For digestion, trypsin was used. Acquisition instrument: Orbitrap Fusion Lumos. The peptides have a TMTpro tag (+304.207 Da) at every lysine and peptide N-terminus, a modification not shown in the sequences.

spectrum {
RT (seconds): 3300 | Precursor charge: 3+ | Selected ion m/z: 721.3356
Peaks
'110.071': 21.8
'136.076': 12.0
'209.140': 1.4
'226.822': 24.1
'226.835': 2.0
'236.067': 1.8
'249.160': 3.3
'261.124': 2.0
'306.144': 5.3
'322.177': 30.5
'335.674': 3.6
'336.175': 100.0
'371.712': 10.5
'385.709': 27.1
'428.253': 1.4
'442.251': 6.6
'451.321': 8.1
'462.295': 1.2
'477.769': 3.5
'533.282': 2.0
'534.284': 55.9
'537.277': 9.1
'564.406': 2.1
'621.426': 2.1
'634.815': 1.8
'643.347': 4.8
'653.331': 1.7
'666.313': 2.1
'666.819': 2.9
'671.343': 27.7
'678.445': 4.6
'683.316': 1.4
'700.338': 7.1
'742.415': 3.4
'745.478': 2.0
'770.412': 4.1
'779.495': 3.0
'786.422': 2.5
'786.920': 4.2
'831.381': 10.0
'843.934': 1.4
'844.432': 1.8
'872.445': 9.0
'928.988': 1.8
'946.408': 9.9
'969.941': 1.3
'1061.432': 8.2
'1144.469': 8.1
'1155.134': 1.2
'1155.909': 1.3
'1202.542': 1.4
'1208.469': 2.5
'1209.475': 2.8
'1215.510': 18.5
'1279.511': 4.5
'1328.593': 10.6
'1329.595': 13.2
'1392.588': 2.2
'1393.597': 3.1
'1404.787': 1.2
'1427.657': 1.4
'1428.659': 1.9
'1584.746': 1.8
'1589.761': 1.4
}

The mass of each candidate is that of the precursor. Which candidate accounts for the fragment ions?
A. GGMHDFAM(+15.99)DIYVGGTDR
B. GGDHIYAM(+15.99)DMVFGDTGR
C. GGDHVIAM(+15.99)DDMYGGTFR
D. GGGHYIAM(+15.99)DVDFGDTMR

C

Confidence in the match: firm, 99%
Marked peaks: {"537.277": "y5", "700.338": "y6", "831.381": "y7", "946.408": "y8", "1061.432": "y9", "1208.469": "y10", "1279.511": "y11", "1392.588": "y12", "534.284": "b3", "671.343": "b4", "336.175": "b4²⁺", "770.412": "b5", "385.709": "b5²⁺", "442.251": "b6²⁺", "477.769": "b7²⁺", "666.313": "b10²⁺", "683.316": "y6-NH3", "1144.469": "y10-CH4SO", "1215.510": "y11-CH4SO", "1328.593": "y12-CH4SO", "1427.657": "y13-CH4SO", "653.331": "b4-H2O", "643.347": "a4", "742.415": "a5", "306.144": "internal GTF", "110.071": "immonium H", "136.076": "immonium Y", "666.819": "b10²⁺+i", "1209.475": "y10+i", "1329.595": "y12-CH4SO+i", "1393.597": "y12+i", "1428.659": "y13-CH4SO+i"}